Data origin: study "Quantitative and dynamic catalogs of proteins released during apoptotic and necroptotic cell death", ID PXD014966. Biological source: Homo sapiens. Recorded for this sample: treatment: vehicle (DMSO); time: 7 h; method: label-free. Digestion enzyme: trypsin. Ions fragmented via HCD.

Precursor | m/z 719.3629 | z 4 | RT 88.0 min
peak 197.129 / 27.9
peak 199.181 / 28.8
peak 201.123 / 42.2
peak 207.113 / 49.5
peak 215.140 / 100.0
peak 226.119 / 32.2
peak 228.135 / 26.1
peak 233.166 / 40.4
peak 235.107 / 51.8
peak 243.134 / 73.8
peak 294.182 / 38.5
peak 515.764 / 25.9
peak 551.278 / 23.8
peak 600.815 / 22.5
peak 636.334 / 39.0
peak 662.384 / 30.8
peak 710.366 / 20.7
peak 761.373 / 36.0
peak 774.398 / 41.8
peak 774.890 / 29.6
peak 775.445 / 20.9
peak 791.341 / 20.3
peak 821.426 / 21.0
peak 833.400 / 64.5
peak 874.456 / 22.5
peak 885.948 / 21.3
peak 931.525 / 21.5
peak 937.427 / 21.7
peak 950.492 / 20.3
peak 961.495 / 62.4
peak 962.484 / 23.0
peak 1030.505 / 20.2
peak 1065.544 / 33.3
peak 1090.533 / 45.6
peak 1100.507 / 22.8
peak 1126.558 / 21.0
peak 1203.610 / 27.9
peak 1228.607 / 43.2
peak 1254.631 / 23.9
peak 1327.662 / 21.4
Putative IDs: {"LELVHHGPM[Oxidation]AVAFEVYDDFLHYKK": 0.90}
Monoisotopic mass: 2873.4211 Da | Mass error: +0.5 ppm | Explained intensity: 34% | From protein: Dipeptidyl peptidase 1 (CTSC, P53634) | Position in protein: 362-385 | Precursor neutral mass: 2873.422 Da
Ion assignments: a2+ 215.140, b2+ 243.134, b9++ 515.764, b10++ 551.278, b11++ 600.815, b12++ 636.334, b14++ 774.398, y7+ 950.492, b9+ 1030.505, y8+ 1065.544, y9+ 1228.607, y10+ 1327.662